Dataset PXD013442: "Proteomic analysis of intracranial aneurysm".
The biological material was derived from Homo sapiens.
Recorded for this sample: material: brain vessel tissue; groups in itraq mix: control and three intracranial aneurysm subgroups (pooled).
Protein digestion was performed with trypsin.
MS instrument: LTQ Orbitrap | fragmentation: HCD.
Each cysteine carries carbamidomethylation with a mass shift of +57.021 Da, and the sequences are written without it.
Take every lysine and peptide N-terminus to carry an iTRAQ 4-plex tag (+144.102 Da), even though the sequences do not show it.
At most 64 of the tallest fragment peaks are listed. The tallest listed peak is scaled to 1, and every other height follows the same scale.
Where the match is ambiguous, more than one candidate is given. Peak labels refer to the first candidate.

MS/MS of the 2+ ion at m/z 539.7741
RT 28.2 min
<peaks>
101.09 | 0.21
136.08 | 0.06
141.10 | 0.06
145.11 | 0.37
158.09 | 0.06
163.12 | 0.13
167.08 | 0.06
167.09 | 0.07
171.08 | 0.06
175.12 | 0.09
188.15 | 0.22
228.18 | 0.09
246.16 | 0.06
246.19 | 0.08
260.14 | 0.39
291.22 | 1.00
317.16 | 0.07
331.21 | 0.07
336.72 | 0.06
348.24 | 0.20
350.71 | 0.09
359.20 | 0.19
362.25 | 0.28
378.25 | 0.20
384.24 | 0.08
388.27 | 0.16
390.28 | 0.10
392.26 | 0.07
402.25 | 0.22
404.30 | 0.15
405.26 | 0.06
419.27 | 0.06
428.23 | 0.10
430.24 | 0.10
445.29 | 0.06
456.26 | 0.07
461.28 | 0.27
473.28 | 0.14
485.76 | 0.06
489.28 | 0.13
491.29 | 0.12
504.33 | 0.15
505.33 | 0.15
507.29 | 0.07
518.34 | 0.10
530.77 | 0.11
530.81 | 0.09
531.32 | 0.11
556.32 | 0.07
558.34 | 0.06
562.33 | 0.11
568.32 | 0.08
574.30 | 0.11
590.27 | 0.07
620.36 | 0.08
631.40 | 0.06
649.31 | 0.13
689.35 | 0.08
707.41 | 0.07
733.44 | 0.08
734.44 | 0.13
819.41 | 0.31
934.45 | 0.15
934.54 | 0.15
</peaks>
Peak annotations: 145.11 [cleaved tag], 158.09 [y1-NH3], 175.12 [y1], 260.14 [b1], 317.16 [b2], 402.25 [a3], 430.24 [b3], 489.28 [y4], 530.77 [precursor-H2O²⁺], 590.27 [b4], 649.31 [y5], 689.35 [b5], 819.41 [y7]
Potential peptides:
1. N[+0.9840]GLCVNTR - confident, 99%
Mods: deamidation on N1
Formula: C40[13C]3H75N14[15N]O15S
Calculated mass: 1077.5359 Da
Explained intensity: 25%
Bonds covered: 6 of 7
From protein: Fibrillin-1 (FBN1, P35555)
Species: Homo sapiens
Order not fixed by the main ion series: N6-T7